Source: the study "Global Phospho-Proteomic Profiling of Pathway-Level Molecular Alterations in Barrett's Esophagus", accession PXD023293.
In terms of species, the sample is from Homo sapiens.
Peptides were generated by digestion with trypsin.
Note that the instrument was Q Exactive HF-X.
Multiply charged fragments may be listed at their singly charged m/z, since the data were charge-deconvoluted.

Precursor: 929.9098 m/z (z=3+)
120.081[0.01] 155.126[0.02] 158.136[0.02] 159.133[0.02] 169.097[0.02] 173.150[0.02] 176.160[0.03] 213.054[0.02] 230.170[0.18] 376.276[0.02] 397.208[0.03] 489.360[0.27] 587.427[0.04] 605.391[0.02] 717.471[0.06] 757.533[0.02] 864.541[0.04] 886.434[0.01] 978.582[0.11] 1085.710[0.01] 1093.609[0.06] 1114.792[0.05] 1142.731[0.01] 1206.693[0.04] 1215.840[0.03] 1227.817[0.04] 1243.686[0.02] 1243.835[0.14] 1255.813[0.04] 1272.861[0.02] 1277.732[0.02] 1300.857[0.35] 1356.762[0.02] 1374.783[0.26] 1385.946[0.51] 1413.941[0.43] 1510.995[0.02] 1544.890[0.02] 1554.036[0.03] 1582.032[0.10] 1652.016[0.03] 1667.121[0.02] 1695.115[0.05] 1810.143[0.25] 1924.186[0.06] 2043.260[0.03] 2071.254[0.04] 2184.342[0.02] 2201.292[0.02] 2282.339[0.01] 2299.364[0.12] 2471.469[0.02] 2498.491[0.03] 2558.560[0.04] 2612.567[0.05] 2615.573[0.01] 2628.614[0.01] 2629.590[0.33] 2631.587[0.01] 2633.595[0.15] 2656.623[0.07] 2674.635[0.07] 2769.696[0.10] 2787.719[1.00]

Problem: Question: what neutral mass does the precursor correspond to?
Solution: 2786.708 Da, from (m/z − 1.00728) × 3.

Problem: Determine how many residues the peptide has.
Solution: It has 17 residues.

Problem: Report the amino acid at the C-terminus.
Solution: Leucine or isoleucine, written L/I.

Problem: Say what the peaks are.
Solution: y2 (489.360) | y4 (717.471) | y5 (864.541) | y6 (978.582) | y7 (1093.609) | y8 (1206.693) | y9 (1277.732) | y10 (1374.783) | y12 (1544.890) | y16 (2201.292) | b1 (587.427) | b3 (757.533) | b4 (1114.792) | b5 (1243.835) | b6 (1300.857) | b7 (1413.941) | b8 (1510.995) | b9 (1582.032) | b10 (1695.115) | b11 (1810.143) | b12 (1924.186) | b13 (2071.254) | b14 (2184.342) | b15 (2299.364) | b16 (2656.623) | y10-H2O (1356.762) | b15-NH3 (2282.339) | a5 (1215.840) | a6 (1272.861) | a7 (1385.946) | a9 (1554.036) | a10 (1667.121) | a13 (2043.260) | a16 (2628.614) | precursor (2787.719) | int. PA (169.097) | int. EGIP (397.208) | F immonium (120.081) | cleaved tag (230.170)

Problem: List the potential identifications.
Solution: [TMT6plex]-K[TMT6plex]GLK[TMT6plex]EGIPALDNFLDK[TMT6plex]L
Confidence: confident